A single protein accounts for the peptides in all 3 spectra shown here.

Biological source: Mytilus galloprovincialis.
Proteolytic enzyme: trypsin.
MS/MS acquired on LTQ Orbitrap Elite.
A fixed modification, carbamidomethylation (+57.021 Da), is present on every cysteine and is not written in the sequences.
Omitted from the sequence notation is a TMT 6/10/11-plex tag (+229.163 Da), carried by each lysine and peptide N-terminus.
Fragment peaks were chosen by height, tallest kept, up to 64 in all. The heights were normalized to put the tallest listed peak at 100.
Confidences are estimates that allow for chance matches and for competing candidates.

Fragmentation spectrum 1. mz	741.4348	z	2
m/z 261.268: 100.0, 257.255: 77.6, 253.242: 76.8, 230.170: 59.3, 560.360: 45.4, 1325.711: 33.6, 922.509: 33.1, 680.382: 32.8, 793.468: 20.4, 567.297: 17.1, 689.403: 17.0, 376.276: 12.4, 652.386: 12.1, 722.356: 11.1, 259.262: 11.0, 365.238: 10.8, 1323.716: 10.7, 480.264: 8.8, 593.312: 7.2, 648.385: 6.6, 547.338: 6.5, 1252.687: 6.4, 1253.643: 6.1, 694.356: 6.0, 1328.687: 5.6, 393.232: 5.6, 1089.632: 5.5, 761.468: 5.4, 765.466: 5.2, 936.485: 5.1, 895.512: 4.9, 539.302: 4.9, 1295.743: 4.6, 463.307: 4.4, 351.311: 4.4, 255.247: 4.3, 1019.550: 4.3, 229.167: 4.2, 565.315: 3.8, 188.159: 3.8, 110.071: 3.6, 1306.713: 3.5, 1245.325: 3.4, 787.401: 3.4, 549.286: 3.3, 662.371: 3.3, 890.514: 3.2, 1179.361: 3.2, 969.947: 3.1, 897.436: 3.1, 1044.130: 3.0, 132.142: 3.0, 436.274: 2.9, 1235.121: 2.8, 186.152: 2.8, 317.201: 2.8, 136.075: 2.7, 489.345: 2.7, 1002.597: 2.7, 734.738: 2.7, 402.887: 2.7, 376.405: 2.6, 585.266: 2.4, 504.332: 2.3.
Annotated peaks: 136.075 (imm(Y)); 230.170 (cleaved tag); 365.238 (a(1)); 376.276 (y(1)); 393.232 (b(1)); 463.307 (y(2)); 480.264 (b(2)); 539.302 (a(3)); 549.286 (b(3)-H2O); 560.360 (y(3)); 567.297 (b(3)); 652.386 (a(4)); 662.371 (b(4)-H2O); 680.382 (b(4)); 689.403 (y(4)); 765.466 (a(5)); 793.468 (b(5)); 922.509 (b(6)); 1002.597 (y(7)); 1019.550 (b(7)); 1089.632 (y(8))
Candidates:
- YSSLIEPSK (confidence 0.99)

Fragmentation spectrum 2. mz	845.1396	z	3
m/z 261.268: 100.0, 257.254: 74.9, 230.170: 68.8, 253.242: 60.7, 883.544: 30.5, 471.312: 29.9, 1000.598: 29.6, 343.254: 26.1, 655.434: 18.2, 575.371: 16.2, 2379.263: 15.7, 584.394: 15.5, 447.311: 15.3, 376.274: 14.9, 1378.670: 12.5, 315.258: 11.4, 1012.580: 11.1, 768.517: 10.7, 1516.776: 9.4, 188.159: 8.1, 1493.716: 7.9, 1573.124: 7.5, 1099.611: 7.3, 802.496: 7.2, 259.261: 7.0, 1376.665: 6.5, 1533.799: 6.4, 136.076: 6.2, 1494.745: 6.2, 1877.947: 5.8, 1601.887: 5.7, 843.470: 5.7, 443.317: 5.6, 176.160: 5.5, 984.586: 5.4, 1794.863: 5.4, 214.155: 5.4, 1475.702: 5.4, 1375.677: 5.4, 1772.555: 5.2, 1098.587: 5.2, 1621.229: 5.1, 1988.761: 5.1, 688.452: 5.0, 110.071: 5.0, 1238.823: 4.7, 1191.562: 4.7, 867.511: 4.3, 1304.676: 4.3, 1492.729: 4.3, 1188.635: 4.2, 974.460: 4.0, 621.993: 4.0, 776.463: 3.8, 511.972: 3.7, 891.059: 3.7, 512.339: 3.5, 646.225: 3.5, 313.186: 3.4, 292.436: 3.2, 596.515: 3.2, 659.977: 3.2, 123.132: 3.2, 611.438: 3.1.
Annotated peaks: 136.076 (imm(Y)); 230.170 (cleaved tag); 313.186 (int(QIA)); 315.258 (a(1)); 343.254 (b(1)); 376.274 (y(1)); 443.317 (a(2)); 447.311 (y(2)); 471.312 (b(2)); 575.371 (y(3)); 584.394 (b(3)); 655.434 (b(4)); 688.452 (y(4)); 768.517 (b(5)); 802.496 (y(5)); 883.544 (b(6)); 984.586 (a(7)); 1000.598 (y(7)); 1012.580 (b(7)); 1098.587 (y(8)-NH3); 1099.611 (b(8)); 1516.776 (b(11)-NH3); 1533.799 (b(11))
Candidates:
- LQIALDESYRDPTNLQAK (confidence 0.99)

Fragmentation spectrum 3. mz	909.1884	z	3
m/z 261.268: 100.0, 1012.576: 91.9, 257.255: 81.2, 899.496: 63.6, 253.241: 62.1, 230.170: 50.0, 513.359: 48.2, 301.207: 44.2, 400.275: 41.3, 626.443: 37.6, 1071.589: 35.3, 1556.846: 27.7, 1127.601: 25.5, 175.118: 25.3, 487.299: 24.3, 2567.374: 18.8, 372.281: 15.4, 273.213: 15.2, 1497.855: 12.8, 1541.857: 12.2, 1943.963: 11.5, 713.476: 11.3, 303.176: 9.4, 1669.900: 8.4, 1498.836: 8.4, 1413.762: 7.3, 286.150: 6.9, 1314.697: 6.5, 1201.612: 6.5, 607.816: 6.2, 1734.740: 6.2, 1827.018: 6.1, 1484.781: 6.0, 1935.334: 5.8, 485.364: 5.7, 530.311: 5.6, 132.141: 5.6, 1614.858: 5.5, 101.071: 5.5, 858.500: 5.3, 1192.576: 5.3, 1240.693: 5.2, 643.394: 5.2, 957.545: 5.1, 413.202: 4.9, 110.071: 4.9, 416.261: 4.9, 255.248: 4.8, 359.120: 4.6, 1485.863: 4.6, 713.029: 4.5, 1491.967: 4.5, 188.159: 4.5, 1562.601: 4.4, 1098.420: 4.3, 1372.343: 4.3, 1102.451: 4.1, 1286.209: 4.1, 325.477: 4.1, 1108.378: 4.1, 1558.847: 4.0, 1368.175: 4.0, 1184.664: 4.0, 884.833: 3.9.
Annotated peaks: 101.071 (imm(Q)); 175.118 (y(1)); 230.170 (cleaved tag); 273.213 (a(1)); 286.150 (y(2)-NH3); 301.207 (b(1)); 303.176 (y(2)); 359.120 (int(NED)); 372.281 (a(2)); 400.275 (b(2)); 413.202 (int(DLPS)); 416.261 (y(3)); 485.364 (a(3)); 487.299 (y(4)); 513.359 (b(3)); 530.311 (int(GKD)); 626.443 (b(4)); 643.394 (int(DLGK)); 713.476 (b(5)); 899.496 (y(8)); 1012.576 (y(9)); 1071.589 (b(8)); 1127.601 (y(10)); 1184.664 (b(9))
Candidates:
- AVLLSNEDLGKDLPSVEALQR (confidence 0.99)

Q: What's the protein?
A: Spectrin beta (MGAL_10B013997, A0A8B6ERW8).

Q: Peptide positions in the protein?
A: AVLLSNEDLGKDLPSVEALQR (623-643), LQIALDESYRDPTNLQAK (941-958), YSSLIEPSK (1114-1122).

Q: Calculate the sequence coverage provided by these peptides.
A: 48 of its 1383 residues (3%).